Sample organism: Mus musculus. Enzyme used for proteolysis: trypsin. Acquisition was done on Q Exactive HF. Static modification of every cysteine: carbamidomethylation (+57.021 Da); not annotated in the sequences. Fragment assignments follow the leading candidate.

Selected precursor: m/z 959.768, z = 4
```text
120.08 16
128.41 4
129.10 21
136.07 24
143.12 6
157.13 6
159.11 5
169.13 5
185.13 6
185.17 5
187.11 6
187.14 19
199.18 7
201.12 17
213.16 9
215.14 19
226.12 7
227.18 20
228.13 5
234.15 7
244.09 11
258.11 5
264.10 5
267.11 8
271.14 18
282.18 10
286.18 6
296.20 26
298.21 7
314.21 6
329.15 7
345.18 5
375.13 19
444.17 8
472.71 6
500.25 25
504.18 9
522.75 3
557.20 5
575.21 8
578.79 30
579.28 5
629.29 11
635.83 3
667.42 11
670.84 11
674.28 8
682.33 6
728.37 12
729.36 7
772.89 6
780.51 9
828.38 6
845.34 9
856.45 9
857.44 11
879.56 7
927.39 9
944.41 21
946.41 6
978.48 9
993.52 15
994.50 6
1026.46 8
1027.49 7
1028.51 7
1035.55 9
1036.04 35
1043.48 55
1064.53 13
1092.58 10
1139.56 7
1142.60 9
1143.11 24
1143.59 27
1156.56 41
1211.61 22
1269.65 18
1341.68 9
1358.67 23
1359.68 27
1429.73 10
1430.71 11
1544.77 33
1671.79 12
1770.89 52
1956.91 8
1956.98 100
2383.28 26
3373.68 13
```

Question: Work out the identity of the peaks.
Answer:
| m/z | ion |
|---|---|
| 120.08 | Imm-F |
| 129.10 | y1-H2O |
| 157.13 | internal-LA-CO |
| 159.11 | internal-SV-CO |
| 185.13 | internal-LA |
| 185.17 | internal-VL-CO |
| 187.11 | internal-SV |
| 187.14 | internal-TL-CO |
| 199.18 | internal-LL-CO |
| 201.12 | internal-VT |
| 213.16 | internal-VL |
| 215.14 | internal-TL |
| 227.18 | internal-LL |
| 228.13 | internal-VQ |
| 234.15 | y2 |
| 244.09 | internal-DQ |
| 258.11 | internal-QE |
| 267.11 | internal-EH |
| 271.14 | internal-VGN |
| 286.18 | internal-SVV |
| 296.20 | internal-LVT-H2O |
| 298.21 | internal-LLA |
| 314.21 | internal-LVT |
| 329.15 | internal-QEA |
| 375.13 | b3 |
| 444.17 | internal-DQEA |
| 500.25 | y4 |
| 504.18 | b4 |
| 557.20 | b5-H2O |
| 575.21 | b5 |
| 629.29 | y5 |
| 670.84 | y11-H2O(2+) |
| 674.28 | b6 |
| 845.34 | b8 |
| 856.45 | y7 |
| 927.39 | b9-NH3 |
| 944.41 | b9 |
| 993.52 | y8 |
| 1026.46 | b10-NH3 |
| 1035.55 | y18(2+) |
| 1043.48 | b10 |
| 1064.53 | y9 |
| 1139.56 | b11-NH3 |
| 1142.60 | y20(2+) |
| 1156.56 | b11 |
| 1211.61 | y10 |
| 1269.65 | b12 |
| 1341.68 | y11-NH3 |
| 1358.67 | y11 |
| 1359.68 | y11 M+1 |
| 1429.73 | y12 |
| 1770.89 | y15 |
| 1956.98 | y17 |
| 2383.28 | y21 |

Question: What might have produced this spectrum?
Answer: MDQEAVGNVVLLALVTLISVVQNAFFAHKVEHESK
Probability correct: 99%